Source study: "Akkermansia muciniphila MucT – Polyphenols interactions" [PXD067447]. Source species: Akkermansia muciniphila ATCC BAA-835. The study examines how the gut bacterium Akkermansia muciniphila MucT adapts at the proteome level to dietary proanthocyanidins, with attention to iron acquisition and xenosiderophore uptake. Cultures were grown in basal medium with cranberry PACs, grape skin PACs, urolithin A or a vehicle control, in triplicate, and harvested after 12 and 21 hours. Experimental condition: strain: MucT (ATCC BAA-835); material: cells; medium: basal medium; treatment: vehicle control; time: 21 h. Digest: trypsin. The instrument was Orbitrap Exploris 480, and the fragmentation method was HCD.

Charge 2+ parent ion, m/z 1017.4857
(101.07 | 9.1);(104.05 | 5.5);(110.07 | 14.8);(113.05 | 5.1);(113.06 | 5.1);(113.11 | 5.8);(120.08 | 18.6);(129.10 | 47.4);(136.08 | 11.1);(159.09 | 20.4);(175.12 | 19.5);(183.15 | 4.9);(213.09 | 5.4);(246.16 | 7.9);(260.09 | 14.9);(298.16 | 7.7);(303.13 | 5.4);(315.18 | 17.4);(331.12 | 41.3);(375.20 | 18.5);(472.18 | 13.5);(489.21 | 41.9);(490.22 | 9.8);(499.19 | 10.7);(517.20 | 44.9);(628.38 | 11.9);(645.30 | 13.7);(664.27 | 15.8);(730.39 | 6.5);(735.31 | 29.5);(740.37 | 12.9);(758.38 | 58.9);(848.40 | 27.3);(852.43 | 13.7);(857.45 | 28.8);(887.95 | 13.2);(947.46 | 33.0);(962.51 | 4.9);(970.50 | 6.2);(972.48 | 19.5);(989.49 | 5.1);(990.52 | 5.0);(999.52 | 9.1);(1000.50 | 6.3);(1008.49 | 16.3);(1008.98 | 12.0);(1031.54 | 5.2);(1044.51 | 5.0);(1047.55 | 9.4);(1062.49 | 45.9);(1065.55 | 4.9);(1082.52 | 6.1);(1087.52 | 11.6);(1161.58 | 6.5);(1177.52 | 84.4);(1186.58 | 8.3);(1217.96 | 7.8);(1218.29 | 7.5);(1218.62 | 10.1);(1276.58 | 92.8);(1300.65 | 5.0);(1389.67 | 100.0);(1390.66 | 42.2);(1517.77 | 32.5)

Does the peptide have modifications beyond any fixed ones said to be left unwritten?
Yes, the peptide bears propionamide on C14.

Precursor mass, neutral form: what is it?
2032.957 Da, which is the difference m/z − 1.00728 multiplied by 2.

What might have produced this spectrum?
SGDAWKLVDDVLAC(pam)DEAR
Probability correct: 0.90

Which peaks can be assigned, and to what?
| m/z | ion |
|---|---|
| 175.12 | y1 |
| 246.16 | y2 |
| 375.20 | y3 |
| 490.22 | y4 |
| 664.27 | y5 |
| 735.31 | y6 |
| 848.40 | y7 |
| 947.46 | y8 |
| 1062.49 | y9 |
| 1177.52 | y10 |
| 1276.58 | y11 |
| 1389.67 | y12 |
| 1517.77 | y13 |
| 852.43 | y14^2 |
| 887.95 | y15^2 |
| 260.09 | b3 |
| 331.12 | b4 |
| 517.20 | b5 |
| 645.30 | b6 |
| 758.38 | b7 |
| 857.45 | b8 |
| 972.48 | b9 |
| 1087.52 | b10 |
| 1186.58 | b11 |
| 499.19 | b5-18 |
| 740.37 | b7-18 |
| 303.13 | a4 |
| 489.21 | a5 |
| 730.39 | a7 |
| 1008.49 | parent-18^2 |
| 1008.98 | parent-17^2 |
| 315.18 | int(WK) |
| 159.09 | W immonium |